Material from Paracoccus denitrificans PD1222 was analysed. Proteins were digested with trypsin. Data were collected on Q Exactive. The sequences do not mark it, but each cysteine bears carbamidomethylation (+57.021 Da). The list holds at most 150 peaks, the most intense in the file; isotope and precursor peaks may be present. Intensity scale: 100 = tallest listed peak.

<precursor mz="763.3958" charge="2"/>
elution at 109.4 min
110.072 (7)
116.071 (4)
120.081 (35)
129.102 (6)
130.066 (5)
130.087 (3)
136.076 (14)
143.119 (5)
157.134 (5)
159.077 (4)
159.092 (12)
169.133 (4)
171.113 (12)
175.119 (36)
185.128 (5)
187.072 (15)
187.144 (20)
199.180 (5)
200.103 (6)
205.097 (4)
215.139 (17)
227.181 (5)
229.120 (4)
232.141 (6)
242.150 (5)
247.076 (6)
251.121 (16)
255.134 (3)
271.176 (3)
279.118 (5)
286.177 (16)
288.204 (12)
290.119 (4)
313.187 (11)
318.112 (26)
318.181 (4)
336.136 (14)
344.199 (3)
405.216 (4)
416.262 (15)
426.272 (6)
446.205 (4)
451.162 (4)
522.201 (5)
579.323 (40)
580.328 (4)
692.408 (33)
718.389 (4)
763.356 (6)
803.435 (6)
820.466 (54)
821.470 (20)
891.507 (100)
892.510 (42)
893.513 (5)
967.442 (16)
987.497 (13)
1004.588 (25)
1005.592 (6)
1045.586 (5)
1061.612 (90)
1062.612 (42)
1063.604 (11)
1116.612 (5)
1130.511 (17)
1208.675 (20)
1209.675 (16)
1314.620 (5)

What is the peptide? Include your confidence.
ADMFGLAQLYQIR, probability 99%

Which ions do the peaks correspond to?
175.12 [y1]; 288.20 [y2]; 416.26 [y3]; 579.32 [y4]; 692.41 [y5]; 820.47 [y6]; 891.51 [y7]; 1004.59 [y8]; 1061.61 [y9]; 1208.68 [y10]; 187.07 [b2]; 318.11 [b3]; 522.20 [b5]; 271.18 [y2-NH3]; 803.44 [y6-NH3]; 159.08 [a2]; 290.12 [a3]; 143.12 [internal-GL-CO]; 157.13 [internal-LA-CO]; 171.11 [internal-GL]; 185.13 [internal-LA]; 200.10 [internal-AQ]; 205.10 [internal-FG]; 242.15 [internal-QL]; 247.08 [internal-DM]; 251.12 [internal-MF-CO]; 279.12 [internal-MF]; 313.19 [internal-LAQ]; 318.18 [internal-FGL]; 336.14 [internal-MFG]; 405.22 [internal-QLY]; 426.27 [internal-LAQL]; 451.16 [internal-DMFG]; 120.08 [immonium F]; 136.08 [immonium Y]; 580.33 [y4 iso1]; 821.47 [y6 iso1]; 892.51 [y7 iso1]; 893.51 [y7 iso2]; 1005.59 [y8 iso1]; 1062.61 [y9 iso1]; 1209.68 [y10 iso1]

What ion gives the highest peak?
Identity of m/z 891.507: y7 - the last 7 residues (AQLYQIR), charge 1+.

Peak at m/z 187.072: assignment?
You are looking at b2 at m/z 187.072, which corresponds to the first 2 residues (AD), charge 1+.

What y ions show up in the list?
y1, y2, y3, y4, y5, y6, y7, y8, y9 and y10.